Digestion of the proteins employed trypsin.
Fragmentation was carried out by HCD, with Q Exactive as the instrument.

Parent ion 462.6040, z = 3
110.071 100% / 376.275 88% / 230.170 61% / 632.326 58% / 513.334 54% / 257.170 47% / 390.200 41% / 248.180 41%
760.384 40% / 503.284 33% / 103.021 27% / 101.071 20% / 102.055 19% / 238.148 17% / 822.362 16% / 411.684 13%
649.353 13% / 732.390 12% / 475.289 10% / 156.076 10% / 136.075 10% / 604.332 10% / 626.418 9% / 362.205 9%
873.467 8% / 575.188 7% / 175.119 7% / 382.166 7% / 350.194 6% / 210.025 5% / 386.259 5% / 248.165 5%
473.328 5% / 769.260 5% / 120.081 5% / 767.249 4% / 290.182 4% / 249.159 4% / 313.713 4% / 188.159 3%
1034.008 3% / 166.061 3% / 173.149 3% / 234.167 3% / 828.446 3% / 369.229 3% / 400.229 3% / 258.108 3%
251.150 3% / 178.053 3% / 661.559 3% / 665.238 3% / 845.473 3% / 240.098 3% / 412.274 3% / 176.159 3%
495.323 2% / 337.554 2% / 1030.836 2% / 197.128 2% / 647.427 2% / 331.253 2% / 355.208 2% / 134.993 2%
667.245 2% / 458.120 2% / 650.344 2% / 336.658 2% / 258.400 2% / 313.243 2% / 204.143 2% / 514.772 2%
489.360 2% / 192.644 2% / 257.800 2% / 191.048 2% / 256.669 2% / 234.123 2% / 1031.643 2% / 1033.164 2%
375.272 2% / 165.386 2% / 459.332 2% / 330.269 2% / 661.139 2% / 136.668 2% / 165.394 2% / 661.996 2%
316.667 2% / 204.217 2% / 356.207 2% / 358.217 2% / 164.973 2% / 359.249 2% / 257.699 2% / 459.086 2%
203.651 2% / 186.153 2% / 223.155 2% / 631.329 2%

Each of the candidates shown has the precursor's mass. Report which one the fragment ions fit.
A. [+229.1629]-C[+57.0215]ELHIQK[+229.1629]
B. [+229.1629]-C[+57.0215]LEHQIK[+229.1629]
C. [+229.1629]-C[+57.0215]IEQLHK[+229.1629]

Final answer: C, [+229.1629]-C[+57.0215]IEQLHK[+229.1629]. Matches among the b and y ions: 3 for A, 5 for B and 10 for C.

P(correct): 99%
Assigned peaks:
y1 376.275
y2 513.334
y2++ 257.170
y3 626.418
y3++ 313.713
b1 390.200
b2 503.284
b3 632.326
b4 760.384
b5 873.467
y1-NH3 359.249
y2-H2O 495.323
y4-NH3++ 369.229
a1 362.205
a2 475.289
a3 604.332
a4 732.390
a5 845.473
LH-CO internal 223.155
EQ-H2O internal 240.098
LH internal 251.150
EQ internal 258.108
Imm-Q 101.071
Imm-E 102.055
Imm-H 110.071
cleaved tag 230.170